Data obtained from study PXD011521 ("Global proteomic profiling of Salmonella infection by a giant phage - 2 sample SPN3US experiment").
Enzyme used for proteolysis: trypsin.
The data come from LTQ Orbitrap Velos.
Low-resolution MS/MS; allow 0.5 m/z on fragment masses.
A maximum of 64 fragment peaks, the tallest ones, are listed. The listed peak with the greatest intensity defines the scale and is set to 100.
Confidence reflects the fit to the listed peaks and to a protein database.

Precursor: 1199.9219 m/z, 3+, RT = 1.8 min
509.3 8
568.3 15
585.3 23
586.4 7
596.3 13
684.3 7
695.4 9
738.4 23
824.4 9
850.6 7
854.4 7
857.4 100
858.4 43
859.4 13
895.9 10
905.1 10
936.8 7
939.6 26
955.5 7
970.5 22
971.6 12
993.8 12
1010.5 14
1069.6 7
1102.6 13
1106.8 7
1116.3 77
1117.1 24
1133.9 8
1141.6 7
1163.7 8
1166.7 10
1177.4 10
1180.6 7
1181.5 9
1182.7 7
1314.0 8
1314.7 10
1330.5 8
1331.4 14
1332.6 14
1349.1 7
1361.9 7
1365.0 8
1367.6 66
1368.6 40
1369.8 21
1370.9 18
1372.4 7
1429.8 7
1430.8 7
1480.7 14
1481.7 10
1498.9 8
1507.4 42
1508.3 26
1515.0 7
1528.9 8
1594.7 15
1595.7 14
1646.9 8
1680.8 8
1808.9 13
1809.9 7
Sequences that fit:
  FNLPIPTATGGATQSGYLTLNLPEMWEVSGYNR (strong)
Formula: C162H245N41O50S | Error: -4.7 ppm | Intensity explained: 44% | Bond coverage: 14 of 32 | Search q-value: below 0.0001 | Observed mass: 3596.744 Da
Peak annotations:
509.3 8 y4
568.3 15 b5-NH3
585.3 23 b5
586.4 7 b5 isotope
596.3 13 y5
684.3 7 y11(2+)
695.4 9 y6
738.4 23 ?
824.4 9 y7
850.6 7 ?
854.4 7 b8
857.4 100 ?
858.4 43 ?
859.4 13 ?
895.9 10 ?
905.1 10 y15(2+)
936.8 7 ?
939.6 26 ?
955.5 7 b9
970.5 22 ?
971.6 12 ?
993.8 12 b20-H2O(2+)
1010.5 14 y8
1069.6 7 b11
1102.6 13 ?
1106.8 7 ?
1116.3 77 b22(2+)
1117.1 24 ?
1133.9 8 ?
1141.6 7 y9
1163.7 8 ?
1166.7 10 ?
1177.4 10 ?
1180.6 7 ?
1181.5 9 ?
1182.7 7 ?
1314.0 8 ?
1314.7 10 ?
1330.5 8 ?
1331.4 14 ?
1332.6 14 ?
1349.1 7 ?
1361.9 7 ?
1365.0 8 ?
1367.6 66 y11
1368.6 40 y11 isotope
1369.8 21 ?
1370.9 18 ?
1372.4 7 ?
1429.8 7 ?
1430.8 7 ?
1480.7 14 y12
1481.7 10 y12 isotope
1498.9 8 ?
1507.4 42 y28(2+)
1508.3 26 ?
1515.0 7 ?
1528.9 8 ?
1594.7 15 y13
1595.7 14 y13 isotope
1646.9 8 ?
1680.8 8 ?
1808.9 13 y15
1809.9 7 y15 isotope